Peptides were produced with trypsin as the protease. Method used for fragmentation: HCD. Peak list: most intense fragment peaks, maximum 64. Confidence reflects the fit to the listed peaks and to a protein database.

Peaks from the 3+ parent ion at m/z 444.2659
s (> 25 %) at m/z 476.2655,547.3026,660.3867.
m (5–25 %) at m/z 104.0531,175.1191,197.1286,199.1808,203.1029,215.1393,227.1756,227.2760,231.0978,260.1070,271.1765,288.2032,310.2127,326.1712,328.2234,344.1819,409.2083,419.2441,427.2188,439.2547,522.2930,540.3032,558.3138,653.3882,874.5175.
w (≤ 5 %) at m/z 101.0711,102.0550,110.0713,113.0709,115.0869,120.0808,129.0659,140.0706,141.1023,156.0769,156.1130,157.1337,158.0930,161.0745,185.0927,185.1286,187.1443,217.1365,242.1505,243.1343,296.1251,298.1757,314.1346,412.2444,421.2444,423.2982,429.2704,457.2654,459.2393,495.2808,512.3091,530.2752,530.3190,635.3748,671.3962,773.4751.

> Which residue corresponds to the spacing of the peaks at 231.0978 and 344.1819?
The residue matching the gap of 113.0841 is leucine or isoleucine (L/I), residue mass 113.0841.

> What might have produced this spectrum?
#1 TELLTLLAGMLR: 99%

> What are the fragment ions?
internal-AG-CO at 101.0711; imm. E at 102.0550; imm. M at 104.0531; internal-AG at 129.0659; internal-LA-CO at 157.1337; y1-NH3 at 158.0930; y1 at 175.1191; internal-LA at 185.1286; internal-LT-CO at 187.1443; internal-LT-H2O at 197.1286; internal-LL-CO at 199.1808; a2 at 203.1029; internal-LT at 215.1393; internal-LL at 227.1756; b2 at 231.0978; internal-LAG at 242.1505; internal-EL at 243.1343; internal-AGM at 260.1070; y2-NH3 at 271.1765; y2 at 288.2032; internal-LLT-H2O at 310.2127; b3-H2O at 326.1712; internal-LLT at 328.2234; b3 at 344.1819; y3 at 419.2441; a4 at 429.2704; b4-H2O at 439.2547; b4 at 457.2654; y4-NH3 at 459.2393; y4 at 476.2655; y5-NH3 at 530.2752; a5 at 530.3190; b5-H2O at 540.3032; y5 at 547.3026; b5 at 558.3138; b6-H2O at 653.3882; y6 at 660.3867; b6 at 671.3962; y7 at 773.4751; y8 at 874.5175

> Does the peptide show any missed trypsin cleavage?
No, none.

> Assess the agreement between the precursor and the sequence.
Theoretical m/z = 444.2636, thus error = +5.1 ppm.

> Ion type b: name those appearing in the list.
b2, b3, b4, b5 and b6.